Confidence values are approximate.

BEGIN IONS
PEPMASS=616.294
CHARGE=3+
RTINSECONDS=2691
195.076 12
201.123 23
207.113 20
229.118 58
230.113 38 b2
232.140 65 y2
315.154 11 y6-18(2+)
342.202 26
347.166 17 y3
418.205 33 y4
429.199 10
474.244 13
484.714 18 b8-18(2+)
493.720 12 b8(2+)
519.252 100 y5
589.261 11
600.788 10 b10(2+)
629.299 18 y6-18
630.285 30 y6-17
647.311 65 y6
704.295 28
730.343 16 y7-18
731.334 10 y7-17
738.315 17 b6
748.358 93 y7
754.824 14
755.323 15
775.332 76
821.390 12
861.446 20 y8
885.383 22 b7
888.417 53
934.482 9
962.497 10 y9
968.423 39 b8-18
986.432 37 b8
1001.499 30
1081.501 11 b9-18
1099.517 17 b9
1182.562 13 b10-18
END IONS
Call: TQQQHDFTLTQTADGR
Reliability: 99%
Not ruled out: -
Modifications: none; Chemical formula: C76H119N25O29; Calculated mass: 1845.8606 Da; Intensity explained: 64%; Backbone bonds with an ion: 10 of 15

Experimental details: The sample originates from Homo sapiens. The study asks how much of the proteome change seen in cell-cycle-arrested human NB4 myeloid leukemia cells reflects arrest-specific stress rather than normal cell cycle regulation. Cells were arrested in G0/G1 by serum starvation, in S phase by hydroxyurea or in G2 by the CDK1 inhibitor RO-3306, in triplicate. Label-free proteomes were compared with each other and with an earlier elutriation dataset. Experimental condition: strain: NB4; material: cells; medium: RPMI-1640; method: label-free nanoLC-MS/MS, Q Exactive, Top10 HCD. Tandem mass spectra were obtained by HCD.